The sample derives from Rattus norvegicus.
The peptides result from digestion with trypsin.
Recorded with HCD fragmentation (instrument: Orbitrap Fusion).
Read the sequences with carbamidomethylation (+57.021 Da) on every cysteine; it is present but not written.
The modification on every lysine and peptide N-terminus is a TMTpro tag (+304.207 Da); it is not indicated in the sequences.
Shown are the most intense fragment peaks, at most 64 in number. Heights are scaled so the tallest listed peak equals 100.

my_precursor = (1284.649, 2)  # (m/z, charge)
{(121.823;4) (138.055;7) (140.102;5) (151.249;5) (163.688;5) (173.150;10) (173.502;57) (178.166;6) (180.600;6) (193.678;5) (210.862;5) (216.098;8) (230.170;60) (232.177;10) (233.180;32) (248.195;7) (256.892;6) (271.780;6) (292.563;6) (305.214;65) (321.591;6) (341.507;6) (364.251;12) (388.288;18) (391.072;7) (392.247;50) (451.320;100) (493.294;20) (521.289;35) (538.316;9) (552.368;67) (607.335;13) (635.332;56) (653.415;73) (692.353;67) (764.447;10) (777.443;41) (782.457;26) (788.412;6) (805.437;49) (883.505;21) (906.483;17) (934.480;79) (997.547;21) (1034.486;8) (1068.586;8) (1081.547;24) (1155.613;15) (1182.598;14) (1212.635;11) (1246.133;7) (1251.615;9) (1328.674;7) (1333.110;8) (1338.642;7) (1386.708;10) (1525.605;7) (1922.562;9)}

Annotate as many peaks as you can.
451.32 (y1 +K); 552.37 (y2 +T); 653.42 (y3 +T); 782.46 (y4 +E); 883.51 (y5 +T); 997.55 (y6 +N); 1068.59 (y7 +A); 1155.61 (y8 +S); 1212.64 (y9 +G); 1386.71 (y11 +SS); 392.25 (b1 +S); 521.29 (b2 +E); 635.33 (b3 +N); 692.35 (b4 +G); 805.44 (b5 +L); 934.48 (b6 +E); 1081.55 (b7 +F); 1182.60 (b8 +T); 764.45 (y4-H2O); 788.41 (b5-NH3); 1251.62 (b9-H2O); 1338.64 (b10-H2O); 364.25 (a1); 493.29 (a2); 607.34 (a3); 777.44 (a5); 906.48 (a6); 216.10 (int(NT)); 305.21 (whole tag)

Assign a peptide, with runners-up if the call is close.
SENGLEFTSSGSANTETTK
Certainty: 99%

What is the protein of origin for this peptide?
Non-selective voltage-gated ion channel VDAC1 (Vdac1, Q9Z2L0), residues 35 to 53.

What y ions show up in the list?
y1, y2, y3, y4, y5, y6, y7, y8, y9 and y11.

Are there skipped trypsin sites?
Missed cleavages: none.